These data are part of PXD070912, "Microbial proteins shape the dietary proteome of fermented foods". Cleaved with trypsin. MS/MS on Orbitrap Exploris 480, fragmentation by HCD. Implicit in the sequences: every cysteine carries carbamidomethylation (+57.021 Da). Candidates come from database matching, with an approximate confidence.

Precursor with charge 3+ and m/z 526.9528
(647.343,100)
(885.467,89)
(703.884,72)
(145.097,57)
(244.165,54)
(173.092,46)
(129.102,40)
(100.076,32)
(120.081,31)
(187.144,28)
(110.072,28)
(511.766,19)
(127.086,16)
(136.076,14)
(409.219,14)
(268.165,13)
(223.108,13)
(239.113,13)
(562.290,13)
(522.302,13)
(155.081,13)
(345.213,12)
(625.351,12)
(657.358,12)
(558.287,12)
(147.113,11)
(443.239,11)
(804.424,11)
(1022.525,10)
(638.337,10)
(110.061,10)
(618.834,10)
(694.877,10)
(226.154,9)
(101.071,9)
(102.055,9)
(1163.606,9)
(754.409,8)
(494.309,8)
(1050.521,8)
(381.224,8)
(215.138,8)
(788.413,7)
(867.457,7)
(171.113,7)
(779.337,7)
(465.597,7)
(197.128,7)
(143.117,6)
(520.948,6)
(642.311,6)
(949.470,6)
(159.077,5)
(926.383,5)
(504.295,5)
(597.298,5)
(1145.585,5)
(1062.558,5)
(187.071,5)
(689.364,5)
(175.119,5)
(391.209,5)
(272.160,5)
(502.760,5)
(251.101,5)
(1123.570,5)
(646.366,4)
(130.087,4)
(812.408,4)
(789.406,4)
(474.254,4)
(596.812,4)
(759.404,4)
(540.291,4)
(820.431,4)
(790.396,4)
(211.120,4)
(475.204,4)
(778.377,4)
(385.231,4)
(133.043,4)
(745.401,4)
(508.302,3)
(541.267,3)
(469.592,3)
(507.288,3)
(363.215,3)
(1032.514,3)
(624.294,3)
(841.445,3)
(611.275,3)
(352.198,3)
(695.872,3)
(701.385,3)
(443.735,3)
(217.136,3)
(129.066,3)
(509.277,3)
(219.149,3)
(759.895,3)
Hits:
#1 ATLGLTHPSNIETPK, probability 0.99
Molecular formula: C69H115N19O23 | Theoretical neutral mass: 1577.8413 Da | Share of listed intensity explained: 67% | Cleavages seen: 13 of 14 | Precursor neutral mass: 1577.837 Da | Stretches of unproven order: N10-I11
Peak annotations: 102.055: Imm-E, 110.072: Imm-H, 129.102: y1-H2O, 130.087: y1-NH3, 143.117: internal-LG-CO, 145.097: a2, 147.113: y1, 155.081: b2-H2O, 171.113: internal-LG, 173.092: b2, 187.144: internal-TL-CO, 197.128: internal-TL-H2O, 211.120: internal-TH-CO, 215.138: internal-TL, 226.154: y2-H2O, 239.113: internal-TH, 244.165: y2, 268.165: b3-H2O, 272.160: internal-TLG, 345.213: y3, 352.198: internal-LTH, 409.219: internal-GLTH, 443.239: y8++, 469.592: y13+++, 474.254: y4, 502.760: y9-H2O++, 511.766: y9++, 520.948: precursor-H2O+++, 562.290: y10++, 618.834: y11++, 638.337: y12-H2O++, 642.311: internal-PSNIET, 647.343: y12++, 694.877: y13-H2O++, 701.385: y6, 703.884: y13++, 745.401: y14-H2O++, 754.409: y14++, 788.413: y7, 867.457: y8-H2O, 885.467: y8, 1022.525: y9, 1123.570: y10